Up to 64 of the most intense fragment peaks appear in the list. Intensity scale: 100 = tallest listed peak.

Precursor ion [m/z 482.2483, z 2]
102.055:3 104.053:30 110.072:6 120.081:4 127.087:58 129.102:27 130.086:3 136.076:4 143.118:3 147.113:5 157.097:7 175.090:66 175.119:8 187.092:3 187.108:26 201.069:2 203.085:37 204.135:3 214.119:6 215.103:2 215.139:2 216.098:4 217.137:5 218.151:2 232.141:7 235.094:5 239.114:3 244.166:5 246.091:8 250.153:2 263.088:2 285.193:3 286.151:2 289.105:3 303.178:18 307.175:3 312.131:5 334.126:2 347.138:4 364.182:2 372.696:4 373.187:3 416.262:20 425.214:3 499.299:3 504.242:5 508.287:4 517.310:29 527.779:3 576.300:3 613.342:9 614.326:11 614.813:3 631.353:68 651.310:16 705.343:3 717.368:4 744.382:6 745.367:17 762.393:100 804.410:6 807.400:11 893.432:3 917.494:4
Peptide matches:
* GVGVFGNDAK 90%
Modifications: none
Order not fixed by the main ion series: G1-V2, G6-D8
Explained peaks: {"147.113": "y1", "218.151": "y2", "504.242": "y5", "651.310": "y6", "807.400": "y8", "157.097": "b2", "214.119": "b3", "130.086": "y1-NH3", "129.102": "a2", "120.081": "immonium F"}

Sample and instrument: The sample: organism: Phelipanche ramosa; material: seeds. Protease: trypsin. Measured on Orbitrap Exploris 240 (HCD).